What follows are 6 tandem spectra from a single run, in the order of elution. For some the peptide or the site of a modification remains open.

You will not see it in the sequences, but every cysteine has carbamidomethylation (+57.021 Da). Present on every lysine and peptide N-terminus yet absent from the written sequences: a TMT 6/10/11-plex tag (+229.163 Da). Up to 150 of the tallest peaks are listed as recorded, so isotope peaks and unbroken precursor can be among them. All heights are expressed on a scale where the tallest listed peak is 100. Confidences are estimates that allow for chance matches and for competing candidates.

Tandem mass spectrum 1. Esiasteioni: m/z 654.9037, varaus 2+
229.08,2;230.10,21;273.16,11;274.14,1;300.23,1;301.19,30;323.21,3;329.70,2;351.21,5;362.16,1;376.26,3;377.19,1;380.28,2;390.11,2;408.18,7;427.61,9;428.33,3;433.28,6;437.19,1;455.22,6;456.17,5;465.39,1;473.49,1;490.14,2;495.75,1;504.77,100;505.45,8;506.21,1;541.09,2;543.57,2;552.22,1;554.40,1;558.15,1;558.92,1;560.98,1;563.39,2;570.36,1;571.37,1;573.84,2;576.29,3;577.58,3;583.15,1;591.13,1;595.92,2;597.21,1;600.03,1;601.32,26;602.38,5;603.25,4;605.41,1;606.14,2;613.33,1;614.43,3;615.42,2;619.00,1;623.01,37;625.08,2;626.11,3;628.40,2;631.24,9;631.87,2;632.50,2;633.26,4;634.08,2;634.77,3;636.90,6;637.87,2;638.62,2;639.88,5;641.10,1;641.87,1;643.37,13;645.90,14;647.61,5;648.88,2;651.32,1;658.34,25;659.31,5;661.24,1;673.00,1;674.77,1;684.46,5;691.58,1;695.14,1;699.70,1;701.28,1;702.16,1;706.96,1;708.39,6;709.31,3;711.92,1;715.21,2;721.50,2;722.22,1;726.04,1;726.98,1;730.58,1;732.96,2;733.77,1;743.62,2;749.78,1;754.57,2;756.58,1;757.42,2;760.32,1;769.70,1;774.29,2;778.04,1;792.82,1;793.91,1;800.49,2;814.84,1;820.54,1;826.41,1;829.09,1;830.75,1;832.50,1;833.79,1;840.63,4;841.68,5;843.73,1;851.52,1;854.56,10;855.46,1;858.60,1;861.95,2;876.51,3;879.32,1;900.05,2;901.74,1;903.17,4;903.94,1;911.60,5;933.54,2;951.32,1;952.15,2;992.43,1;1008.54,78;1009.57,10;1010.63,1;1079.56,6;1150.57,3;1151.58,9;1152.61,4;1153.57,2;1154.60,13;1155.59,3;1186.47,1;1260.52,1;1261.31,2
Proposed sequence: APGPVGPAGK, 99%
PTMs: only the fixed ones; Matched intensity: 51%; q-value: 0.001; Precursor neutral mass: 1307.793 Da; Cleavage: one end was not made by the enzyme; Order taken from the database: P4-V5, P7-A8
Fragment ions: y9 2+ = 504.77, y9 = 1008.54, b1 = 301.19, y4 = 601.32, y5 = 658.34, prec-H2O 2+ = 645.90, a1 = 273.16, y9 M+1 = 1009.57, y7 = 854.56, y7 2+ = 427.61, y2 = 433.28, b6 = 708.39, b3 = 455.22, y5 M+1 = 659.31, y8 = 911.60, y4 M+1 = 602.38, y1 = 376.26, b8 = 876.51, b6 M+1 = 709.31, y7 M+1 = 855.46, y1 M+1 = 377.19

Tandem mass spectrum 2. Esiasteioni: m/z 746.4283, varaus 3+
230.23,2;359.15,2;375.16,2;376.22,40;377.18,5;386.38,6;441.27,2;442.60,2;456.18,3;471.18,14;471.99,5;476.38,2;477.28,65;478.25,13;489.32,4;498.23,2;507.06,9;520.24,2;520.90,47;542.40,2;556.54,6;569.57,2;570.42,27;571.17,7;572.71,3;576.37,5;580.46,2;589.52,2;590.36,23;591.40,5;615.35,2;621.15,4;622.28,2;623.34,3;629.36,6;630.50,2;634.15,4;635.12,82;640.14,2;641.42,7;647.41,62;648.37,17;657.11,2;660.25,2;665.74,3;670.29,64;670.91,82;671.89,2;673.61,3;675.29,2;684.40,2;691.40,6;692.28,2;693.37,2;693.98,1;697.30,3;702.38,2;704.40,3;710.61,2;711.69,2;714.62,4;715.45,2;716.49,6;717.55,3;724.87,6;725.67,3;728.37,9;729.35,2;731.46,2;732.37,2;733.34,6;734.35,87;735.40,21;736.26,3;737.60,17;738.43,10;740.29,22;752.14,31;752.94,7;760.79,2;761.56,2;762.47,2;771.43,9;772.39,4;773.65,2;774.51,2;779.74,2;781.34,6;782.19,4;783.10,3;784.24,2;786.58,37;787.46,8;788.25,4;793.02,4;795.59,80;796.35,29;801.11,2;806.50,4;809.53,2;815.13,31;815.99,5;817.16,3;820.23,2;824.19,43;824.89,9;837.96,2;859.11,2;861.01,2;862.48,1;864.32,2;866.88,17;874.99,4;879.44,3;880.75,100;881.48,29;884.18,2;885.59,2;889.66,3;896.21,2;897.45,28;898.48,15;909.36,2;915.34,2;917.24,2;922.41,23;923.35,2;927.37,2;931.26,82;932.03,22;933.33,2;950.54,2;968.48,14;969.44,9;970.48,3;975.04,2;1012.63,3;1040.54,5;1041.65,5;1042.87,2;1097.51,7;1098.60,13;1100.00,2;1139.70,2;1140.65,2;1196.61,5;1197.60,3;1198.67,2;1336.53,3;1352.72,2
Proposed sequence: QLYHLGVVEAYSGLTK at M+1, 90%
PTMs: only the fixed ones; Matched intensity: 68%; Precursor neutral mass: 2236.263 Da (M+1 peak); Order taken from the database: Q1-H4, G6-V7
Fragment ions: b14 2+ = 880.75, y5 = 734.35, b15 2+ = 931.26, b9 2+ = 635.12, b12 2+ = 795.59, y2 = 477.28, b10 2+ = 670.29, y4 = 647.41, b7 2+ = 520.90, b13 2+ = 824.19, y1 = 376.22, b12-H2O 2+ = 786.58, b11 2+ = 752.14, b13-H2O 2+ = 815.13, y6 = 897.45, b8 2+ = 570.42, b15-NH3 2+ or b15-H2O 2+ = 922.41, y3 = 590.36, prec-H2O 3+ = 740.29, y5 M+1 = 735.40, y6 M+1 = 898.48, y7 = 968.48, b2 or b6 2+ = 471.18, y2 M+1 = 478.25, y7 M+1 = 969.44, b4 = 771.43, y8 = 1097.51, y4-H2O = 629.36, y12 2+ = 733.34, y3 M+1 = 591.40, b7 = 1040.54, y1 M+1 = 377.18, y9 = 1196.61, b4 M+1 = 772.39, y6-H2O = 879.44, y9 M+1 = 1197.60, b8 = 1139.70, y7-H2O = 950.54, y11 = 1352.72, b8 M+1 = 1140.65, y4-H2O M+1 = 630.50

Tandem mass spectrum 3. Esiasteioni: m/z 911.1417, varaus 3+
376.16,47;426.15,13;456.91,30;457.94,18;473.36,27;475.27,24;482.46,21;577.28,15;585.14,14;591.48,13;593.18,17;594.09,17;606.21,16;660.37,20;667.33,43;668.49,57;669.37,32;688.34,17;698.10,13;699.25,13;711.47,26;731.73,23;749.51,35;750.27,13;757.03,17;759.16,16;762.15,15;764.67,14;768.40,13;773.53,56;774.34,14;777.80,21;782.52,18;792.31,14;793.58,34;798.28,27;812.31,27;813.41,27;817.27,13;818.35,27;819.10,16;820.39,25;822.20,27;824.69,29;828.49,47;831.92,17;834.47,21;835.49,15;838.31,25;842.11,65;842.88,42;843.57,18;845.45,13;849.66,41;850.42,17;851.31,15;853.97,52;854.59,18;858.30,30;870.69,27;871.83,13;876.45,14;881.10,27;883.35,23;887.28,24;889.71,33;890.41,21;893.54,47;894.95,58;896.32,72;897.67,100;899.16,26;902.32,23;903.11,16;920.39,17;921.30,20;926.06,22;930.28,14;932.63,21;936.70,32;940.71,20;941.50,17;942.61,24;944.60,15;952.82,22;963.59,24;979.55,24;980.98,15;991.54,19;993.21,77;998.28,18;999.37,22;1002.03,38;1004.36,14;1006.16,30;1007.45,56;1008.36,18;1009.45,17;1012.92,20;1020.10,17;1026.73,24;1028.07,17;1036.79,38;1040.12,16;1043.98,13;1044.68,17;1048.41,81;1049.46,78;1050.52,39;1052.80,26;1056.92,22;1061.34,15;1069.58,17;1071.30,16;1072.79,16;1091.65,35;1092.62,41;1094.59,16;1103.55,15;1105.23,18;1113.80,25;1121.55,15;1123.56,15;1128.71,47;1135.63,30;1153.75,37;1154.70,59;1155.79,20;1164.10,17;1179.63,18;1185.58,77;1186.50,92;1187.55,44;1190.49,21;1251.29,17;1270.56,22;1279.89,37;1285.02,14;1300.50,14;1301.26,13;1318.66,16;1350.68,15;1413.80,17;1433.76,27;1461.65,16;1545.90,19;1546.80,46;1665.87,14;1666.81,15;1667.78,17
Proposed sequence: LSFGDTLQVQNIHGAFNALGGADR at M+1, 35%; else LSFGDTLQ[Deamidated]VQNIHGAFNALGGADR, 35%; else LSFGDTLQVQ[Deamidated]NIHGAFNALGGADR, 10%; else LSFGDTLQVQN[Deamidated]IHGAFNALGGADR, 10%
Precursor neutral mass: 2730.403 Da (M+1 peak)
Fragment ions (top candidate): y11 = 1048.41, y12 or b21 2+ = 1185.58, b13 2+ = 842.11, y8 or b12 2+ = 773.53, b19 2+ = 1128.71, b17 2+ = 1036.79, b8 = 1091.65, b5 = 749.51, b14 2+ = 870.69, y16 2+ = 820.39, b16 2+ = 979.55, b7 = 963.59, y5 = 475.27, y10 or y19 2+ = 991.54, b12 = 1545.90, y9 = 920.39, b10 = 1318.66, b3 = 577.28

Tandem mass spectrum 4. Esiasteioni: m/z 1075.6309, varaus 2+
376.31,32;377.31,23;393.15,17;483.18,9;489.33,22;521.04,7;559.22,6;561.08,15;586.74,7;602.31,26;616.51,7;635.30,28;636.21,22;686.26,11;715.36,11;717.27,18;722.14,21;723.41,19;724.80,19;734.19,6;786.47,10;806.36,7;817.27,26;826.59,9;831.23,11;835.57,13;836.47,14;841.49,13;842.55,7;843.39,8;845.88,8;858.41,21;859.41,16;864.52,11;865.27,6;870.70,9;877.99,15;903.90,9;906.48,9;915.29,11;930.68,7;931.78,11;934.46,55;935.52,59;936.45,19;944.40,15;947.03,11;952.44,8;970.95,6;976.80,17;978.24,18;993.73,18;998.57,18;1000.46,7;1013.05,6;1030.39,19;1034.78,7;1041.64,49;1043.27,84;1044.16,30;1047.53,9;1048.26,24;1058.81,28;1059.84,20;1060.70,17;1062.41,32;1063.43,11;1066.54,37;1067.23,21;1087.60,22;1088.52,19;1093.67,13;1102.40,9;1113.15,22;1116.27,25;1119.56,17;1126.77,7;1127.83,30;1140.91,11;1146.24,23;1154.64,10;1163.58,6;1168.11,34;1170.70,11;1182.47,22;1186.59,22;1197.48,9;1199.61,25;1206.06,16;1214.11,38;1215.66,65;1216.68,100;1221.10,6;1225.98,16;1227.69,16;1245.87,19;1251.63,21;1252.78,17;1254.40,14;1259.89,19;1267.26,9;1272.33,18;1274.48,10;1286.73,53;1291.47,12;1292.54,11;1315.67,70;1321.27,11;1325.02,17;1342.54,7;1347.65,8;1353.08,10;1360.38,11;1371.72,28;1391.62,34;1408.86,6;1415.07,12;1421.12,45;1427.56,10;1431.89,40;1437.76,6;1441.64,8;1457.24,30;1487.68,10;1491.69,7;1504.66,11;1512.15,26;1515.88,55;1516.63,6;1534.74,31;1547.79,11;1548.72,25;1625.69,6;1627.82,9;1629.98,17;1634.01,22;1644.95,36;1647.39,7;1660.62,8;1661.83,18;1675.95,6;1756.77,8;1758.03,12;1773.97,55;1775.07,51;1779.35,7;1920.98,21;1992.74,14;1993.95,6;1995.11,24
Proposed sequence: YLESLVQTQ[Deamidated]QQLIK, 45%; else YLESLVQ[Deamidated]TQQQLIK, 30%; else YLESLVQTQQ[Deamidated]QLIK, 15%; else YLESLVQTQQQ[Deamidated]LIK, 5%
The fragments leave the site open.
Precursor neutral mass: 2149.247 Da
Fragment ions (top candidate): y8 = 1216.68, y9 = 1315.67, y11 = 1515.88, b6 = 934.46, prec-H2O 2+ = 1066.54, y12 = 1644.95, y1 = 376.31, b7 = 1062.41, b3 = 635.30, y3 = 602.31, b11 = 1548.72, y2 = 489.33, y5 = 858.41, b12 = 1661.83, b1 = 393.15, b5 = 835.57, y5-NH3 = 841.49, y13 = 1758.03, b7 M+1 = 1063.43, a6 = 906.48, b13-H2O = 1756.77, y5-NH3 M+1 = 842.55, b8 = 1163.58

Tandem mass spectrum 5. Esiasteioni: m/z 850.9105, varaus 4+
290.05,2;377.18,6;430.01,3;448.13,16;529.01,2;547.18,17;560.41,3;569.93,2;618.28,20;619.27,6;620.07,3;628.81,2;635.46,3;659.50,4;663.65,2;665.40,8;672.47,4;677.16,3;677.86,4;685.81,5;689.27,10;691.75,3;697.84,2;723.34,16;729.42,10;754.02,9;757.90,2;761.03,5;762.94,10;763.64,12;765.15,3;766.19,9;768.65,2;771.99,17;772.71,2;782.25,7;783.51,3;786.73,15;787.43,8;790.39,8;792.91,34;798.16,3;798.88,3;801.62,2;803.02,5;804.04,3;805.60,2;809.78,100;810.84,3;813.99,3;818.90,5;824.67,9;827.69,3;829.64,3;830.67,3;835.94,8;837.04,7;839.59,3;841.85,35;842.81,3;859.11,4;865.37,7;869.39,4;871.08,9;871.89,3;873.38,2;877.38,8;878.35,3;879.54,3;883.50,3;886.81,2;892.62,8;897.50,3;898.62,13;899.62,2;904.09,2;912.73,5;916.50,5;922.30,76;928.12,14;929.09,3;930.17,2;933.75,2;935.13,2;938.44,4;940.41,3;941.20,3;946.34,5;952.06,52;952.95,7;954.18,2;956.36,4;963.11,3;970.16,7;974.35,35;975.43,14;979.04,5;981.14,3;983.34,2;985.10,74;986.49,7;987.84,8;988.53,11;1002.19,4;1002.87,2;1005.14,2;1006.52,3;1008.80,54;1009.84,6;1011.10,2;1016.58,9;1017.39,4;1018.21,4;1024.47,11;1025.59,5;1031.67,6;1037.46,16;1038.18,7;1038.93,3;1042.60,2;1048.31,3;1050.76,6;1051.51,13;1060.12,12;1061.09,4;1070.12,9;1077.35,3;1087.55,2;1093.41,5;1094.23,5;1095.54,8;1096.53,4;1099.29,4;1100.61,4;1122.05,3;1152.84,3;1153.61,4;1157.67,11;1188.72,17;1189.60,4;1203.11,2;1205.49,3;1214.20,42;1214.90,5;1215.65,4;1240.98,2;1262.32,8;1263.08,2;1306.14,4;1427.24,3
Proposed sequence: WPNLIHEPLDQGN[Deamidated]CAGSWAFSTAAVASDR, 30%; else WPNLIHEPLDQ[Deamidated]GNCAGSWAFSTAAVASDR, 30%; else WPN[Deamidated]LIHEPLDQGNCAGSWAFSTAAVASDR, 25%
The fragments leave the site open.
Precursor neutral mass: 3399.613 Da
Fragment ions (top candidate): y6 = 618.28, y5 = 547.18, y4 = 448.13, b4-NH3 or b10 2+ = 723.34, b11 2+ = 786.73, b17-H2O 2+ = 1051.51, y10 = 1024.47, b15 2+ = 988.53, y7 = 689.27, y8 = 790.39, y11 = 1095.54, y3 = 377.18, y6 M+1 = 619.27, y10 M+1 = 1025.59, y11 M+1 = 1096.53, y2 = 290.05

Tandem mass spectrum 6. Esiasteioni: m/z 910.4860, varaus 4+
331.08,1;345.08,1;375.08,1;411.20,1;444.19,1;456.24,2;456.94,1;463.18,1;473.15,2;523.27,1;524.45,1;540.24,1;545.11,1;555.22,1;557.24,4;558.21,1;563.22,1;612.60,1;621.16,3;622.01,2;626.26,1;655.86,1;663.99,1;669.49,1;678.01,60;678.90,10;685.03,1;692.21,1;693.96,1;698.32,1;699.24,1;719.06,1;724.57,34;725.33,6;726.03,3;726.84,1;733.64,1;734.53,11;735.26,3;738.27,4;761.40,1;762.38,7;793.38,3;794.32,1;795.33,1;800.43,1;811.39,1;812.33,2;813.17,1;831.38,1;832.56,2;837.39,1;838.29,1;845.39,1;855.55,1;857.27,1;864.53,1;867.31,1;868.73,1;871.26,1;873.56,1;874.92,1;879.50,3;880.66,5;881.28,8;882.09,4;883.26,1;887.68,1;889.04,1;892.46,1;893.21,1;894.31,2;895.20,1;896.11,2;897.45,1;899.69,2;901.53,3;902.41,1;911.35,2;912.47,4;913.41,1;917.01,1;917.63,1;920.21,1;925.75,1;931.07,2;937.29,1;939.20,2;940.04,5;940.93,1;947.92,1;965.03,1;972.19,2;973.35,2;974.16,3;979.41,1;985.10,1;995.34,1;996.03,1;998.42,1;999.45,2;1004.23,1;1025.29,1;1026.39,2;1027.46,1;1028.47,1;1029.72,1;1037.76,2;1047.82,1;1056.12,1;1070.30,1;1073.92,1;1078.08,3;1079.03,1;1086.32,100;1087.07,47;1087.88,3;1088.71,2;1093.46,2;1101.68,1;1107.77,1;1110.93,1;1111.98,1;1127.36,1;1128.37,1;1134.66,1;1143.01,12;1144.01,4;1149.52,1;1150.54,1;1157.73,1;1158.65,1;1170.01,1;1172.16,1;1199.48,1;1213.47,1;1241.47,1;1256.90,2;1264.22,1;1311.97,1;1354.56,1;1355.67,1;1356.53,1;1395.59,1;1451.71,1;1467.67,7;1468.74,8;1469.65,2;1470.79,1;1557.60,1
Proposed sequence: DQPQNVSENLLPQNAPNYWYLQGLIHK at M+1, 50%; else DQPQNVSENLLPQN[Deamidated]APNYWYLQGLIHK, 10%; else DQPQNVSENLLPQ[Deamidated]NAPNYWYLQGLIHK, 10%
Precursor neutral mass: 3637.915 Da (M+1 peak)
Fragment ions (top candidate): y16 2+ = 1086.32, b10 2+ = 678.01, y16 3+ = 724.57, y17 2+ = 1143.01, b11 2+ = 734.53, b11 = 1467.67, y17 3+ = 762.38, y11 2+ = 832.56, b2 = 473.15

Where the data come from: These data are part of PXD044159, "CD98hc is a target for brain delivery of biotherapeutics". Organism of origin: Homo sapiens. Brain capillaries lysed in DDM buffer, sonicated, reduced/alkylated, TCA-precipitated, LysC/trypsin digested, TMT 10-plex labelled, pooled, high-pH reversed-phase fractionated into 8 fractions; LC-MS2/MS3 on Orbitrap Fusion. Cleavage enzyme: trypsin. The measurements used Orbitrap Fusion as the mass spectrometer and CID for fragmentation. The fragment scans are low resolution (about ±0.5 m/z).